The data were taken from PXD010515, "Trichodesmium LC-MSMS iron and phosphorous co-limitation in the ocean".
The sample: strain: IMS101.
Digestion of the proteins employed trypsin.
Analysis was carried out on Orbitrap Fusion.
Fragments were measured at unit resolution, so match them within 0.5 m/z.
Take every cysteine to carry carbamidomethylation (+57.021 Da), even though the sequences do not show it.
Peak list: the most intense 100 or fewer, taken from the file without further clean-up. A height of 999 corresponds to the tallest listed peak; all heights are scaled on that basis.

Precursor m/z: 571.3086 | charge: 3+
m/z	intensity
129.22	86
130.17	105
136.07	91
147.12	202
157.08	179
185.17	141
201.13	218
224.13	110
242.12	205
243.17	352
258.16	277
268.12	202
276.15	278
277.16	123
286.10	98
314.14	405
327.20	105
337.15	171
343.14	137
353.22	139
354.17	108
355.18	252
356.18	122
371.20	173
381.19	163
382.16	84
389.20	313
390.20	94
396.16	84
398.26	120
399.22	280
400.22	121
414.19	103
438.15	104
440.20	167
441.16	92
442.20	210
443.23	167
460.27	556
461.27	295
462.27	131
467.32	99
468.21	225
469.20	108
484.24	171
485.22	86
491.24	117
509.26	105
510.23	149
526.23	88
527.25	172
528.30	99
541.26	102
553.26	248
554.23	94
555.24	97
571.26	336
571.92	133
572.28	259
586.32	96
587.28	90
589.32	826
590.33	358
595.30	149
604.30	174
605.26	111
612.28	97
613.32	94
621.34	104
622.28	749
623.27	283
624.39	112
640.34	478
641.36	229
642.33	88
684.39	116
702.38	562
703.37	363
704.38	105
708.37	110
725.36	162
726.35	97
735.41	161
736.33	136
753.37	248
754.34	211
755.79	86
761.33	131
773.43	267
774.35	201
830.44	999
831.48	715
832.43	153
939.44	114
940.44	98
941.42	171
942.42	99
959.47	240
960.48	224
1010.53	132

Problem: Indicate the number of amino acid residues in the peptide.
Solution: 17 residues long.

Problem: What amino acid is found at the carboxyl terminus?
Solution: Lysine (K).

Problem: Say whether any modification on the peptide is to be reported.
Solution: None to report.

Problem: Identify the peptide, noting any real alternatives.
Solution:
- IPSTPGSLEGALEALEK - 98%

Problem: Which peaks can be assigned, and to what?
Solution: 830.44 y8+; 589.32 y5+; 622.28 b7-H2O+; 702.38 y6+; 460.27 y4+; 640.34 b7+; 590.33 y5+ 13C; 389.20 y3+; 623.27 b7-H2O+ 13C; 399.22 b4+; 276.15 y2+; 258.16 y2-H2O+; 773.43 y7+; 553.26 b6+; 753.37 b8+; 959.47 y9+; 641.36 b7+ 13C; 147.12 y1+; 371.20 y3-H2O+ or a4+; 381.19 b4-H2O+; 1010.53 b11+; 684.39 y6-H2O+; 939.44 b10+; 390.20 y3+ 13C; 554.23 b6+ 13C